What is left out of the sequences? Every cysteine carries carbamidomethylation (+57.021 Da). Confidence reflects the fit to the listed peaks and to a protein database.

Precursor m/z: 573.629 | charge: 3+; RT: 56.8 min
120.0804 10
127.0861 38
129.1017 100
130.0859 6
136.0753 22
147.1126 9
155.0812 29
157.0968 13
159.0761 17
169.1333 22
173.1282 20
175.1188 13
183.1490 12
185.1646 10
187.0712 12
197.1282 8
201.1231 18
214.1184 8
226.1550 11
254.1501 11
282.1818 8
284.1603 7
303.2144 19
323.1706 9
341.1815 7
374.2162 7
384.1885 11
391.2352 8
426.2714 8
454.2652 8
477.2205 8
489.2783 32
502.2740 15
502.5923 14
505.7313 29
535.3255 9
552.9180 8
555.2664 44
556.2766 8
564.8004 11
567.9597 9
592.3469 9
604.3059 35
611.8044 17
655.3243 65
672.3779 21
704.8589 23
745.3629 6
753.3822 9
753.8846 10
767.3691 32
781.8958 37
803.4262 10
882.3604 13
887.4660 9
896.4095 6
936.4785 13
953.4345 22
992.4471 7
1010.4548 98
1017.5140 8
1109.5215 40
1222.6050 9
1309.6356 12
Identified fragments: 147.1126 y1; 303.2144 y2; 489.2783 y4; 604.3059 y5; 767.3691 y6; 384.1885 y6++; 896.4095 y7; 953.4345 y8; 477.2205 y8++; 1010.4548 y9; 505.7313 y9++; 1109.5215 y10; 555.2664 y10++; 1222.6050 y11; 611.8044 y11++; 1309.6356 y12; 655.3243 y12++; 704.8589 y13++; 753.3822 y14++; 502.5923 y14+++; 781.8958 y15++; 157.0968 b2; 214.1184 b3; 130.0859 y1-NH3; 992.4471 y9-H2O; 592.3469 b7-H2O; 129.1017 a2; 567.9597 precursor-NH3+++; 127.0861 GP-CO internal; 155.0812 GP internal; 159.0761 GE-CO internal; 169.1333 PV-CO internal; 173.1282 SL-CO internal; 187.0712 GE internal; 197.1282 PV internal; 201.1231 SL internal; 254.1501 VGP internal; 284.1603 PVS internal; 341.1815 GPVS internal; 136.0753 imm Y; 753.8846 y14++ isotope
Proposed sequence: GVGPVSLVGGEYDADRK, confident
Modified residues: none | Chemical formula: C74H119N21O26 | Explained intensity: 80% | Bonds covered: 14 of 16 | Precursor neutral mass: 1717.865 Da

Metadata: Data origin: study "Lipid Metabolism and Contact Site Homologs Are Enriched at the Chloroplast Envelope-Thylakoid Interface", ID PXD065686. Material from Lathyrus oleraceus was analysed. Sample conditions: material: chloroplast membrane fraction; extract: sucrose gradient membrane fraction, in-gel tryptic digest. Protein digestion was performed with trypsin. Run on Orbitrap Eclipse.